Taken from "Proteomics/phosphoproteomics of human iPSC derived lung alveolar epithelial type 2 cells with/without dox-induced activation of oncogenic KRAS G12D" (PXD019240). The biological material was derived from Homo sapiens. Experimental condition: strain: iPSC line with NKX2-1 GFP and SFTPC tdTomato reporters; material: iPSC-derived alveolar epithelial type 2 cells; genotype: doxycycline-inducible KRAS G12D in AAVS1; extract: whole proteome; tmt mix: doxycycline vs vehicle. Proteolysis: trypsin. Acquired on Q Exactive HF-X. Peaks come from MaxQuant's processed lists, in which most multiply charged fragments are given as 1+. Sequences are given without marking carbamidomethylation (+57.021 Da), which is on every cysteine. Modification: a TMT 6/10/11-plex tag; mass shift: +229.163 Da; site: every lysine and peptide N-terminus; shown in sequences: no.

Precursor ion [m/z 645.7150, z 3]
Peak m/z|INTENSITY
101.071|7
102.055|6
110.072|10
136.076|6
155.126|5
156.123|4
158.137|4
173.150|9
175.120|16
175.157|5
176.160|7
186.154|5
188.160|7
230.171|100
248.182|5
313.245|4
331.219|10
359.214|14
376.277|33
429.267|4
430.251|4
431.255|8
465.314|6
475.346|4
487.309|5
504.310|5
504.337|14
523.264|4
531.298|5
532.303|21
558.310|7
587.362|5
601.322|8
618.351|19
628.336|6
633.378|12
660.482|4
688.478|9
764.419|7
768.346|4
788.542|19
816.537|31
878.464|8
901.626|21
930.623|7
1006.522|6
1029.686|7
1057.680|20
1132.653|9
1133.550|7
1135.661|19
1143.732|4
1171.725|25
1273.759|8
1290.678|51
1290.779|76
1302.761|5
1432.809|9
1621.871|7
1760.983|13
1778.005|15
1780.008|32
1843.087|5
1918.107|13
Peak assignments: 376.277 is y1 +K | 504.337 is y2 +Q | 633.378 is y3 +E | 764.419 is y4 +M | 878.464 is y5 +N | 1006.522 is y6 +Q | 331.219 is b1 +T | 688.478 is b2 +K | 816.537 is b3 +Q | 465.314 is b4^2 +I | 1057.680 is b5 +Q | 1171.725 is b6 +N | 1302.761 is b7 +M | 487.309 is y2-17 | 660.482 is a2 | 788.542 is a3 | 1029.686 is a5 | 1143.732 is a6 | 101.071 is imm Q | 102.055 is imm E | 230.171 is whole tag
ID: TKQIQNMEQK
Assignment confidence: 99%
Modifications: only the fixed ones
Molecular formula: C75[13C]12H150N19[15N]3O24S
Theoretical neutral mass: 1934.1228 Da
Explained intensity: 40%
Cleavages seen: 9 of 9
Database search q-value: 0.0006
From protein: Cilia- and flagella-associated protein 36 (CFAP36, Q96G28)
Residues: 292-301
Precursor neutral mass: 1934.123 Da
Stretches of unproven order: none